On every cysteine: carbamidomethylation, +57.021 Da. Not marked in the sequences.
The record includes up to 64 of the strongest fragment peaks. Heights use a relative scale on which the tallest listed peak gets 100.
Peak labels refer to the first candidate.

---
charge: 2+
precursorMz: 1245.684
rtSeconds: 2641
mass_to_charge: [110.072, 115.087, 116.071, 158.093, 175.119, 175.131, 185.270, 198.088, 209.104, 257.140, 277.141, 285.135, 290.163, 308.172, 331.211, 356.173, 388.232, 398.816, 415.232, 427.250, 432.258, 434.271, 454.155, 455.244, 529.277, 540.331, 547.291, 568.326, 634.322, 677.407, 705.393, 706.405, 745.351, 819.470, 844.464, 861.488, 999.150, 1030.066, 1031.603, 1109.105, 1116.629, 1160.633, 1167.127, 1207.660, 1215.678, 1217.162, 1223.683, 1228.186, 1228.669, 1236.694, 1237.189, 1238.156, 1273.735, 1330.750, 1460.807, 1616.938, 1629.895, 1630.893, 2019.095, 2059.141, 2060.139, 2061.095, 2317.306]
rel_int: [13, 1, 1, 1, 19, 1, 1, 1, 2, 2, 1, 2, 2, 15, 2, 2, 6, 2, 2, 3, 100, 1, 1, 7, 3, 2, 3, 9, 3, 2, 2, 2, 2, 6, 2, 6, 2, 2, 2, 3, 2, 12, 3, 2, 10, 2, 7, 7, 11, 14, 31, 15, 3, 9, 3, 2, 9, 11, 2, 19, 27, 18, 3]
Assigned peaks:
m/z 175.119: y1
m/z 331.211: y3
m/z 432.258: y4
m/z 547.291: y5
m/z 634.322: y6
m/z 1116.629: y10
m/z 1330.750: y12
m/z 1629.895: y15
m/z 308.172: b3
m/z 455.244: b4
m/z 568.326: b5
m/z 705.393: b6
m/z 861.488: b7
m/z 1031.603: b9
m/z 1160.633: b10
m/z 1273.735: b11
m/z 2059.141: b18
m/z 1030.066: b18 2+
m/z 1109.105: b20 2+
m/z 158.093: y1-NH3
m/z 415.232: y4-NH3
m/z 529.277: y5-H2O
m/z 745.351: y7-NH3
m/z 2019.095: y18-NH3
m/z 290.163: b3-H2O
m/z 844.464: b7-NH3
m/z 427.250: a4
m/z 540.331: a5
m/z 1236.694: precursor-H2O 2+
m/z 1237.189: precursor-NH3 2+
m/z 209.104: int. AH
m/z 257.140: int. HF-CO
m/z 285.135: int. HF
m/z 356.173: int. AHF
m/z 110.072: imm H
m/z 1630.893: y15 isotope
m/z 2060.139: b18 isotope
Plausible peptides:
- VAHFIHRGIELTLQIQSDTGVR	0.99
Modified residues: none
Backbone bonds with an ion: 15 of 21
Order not shown by the fragments: V1-H3, G8-I9, L13-Q16

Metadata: The sample comes from Homo sapiens. Protease for the digest: trypsin. Frag. method: HCD.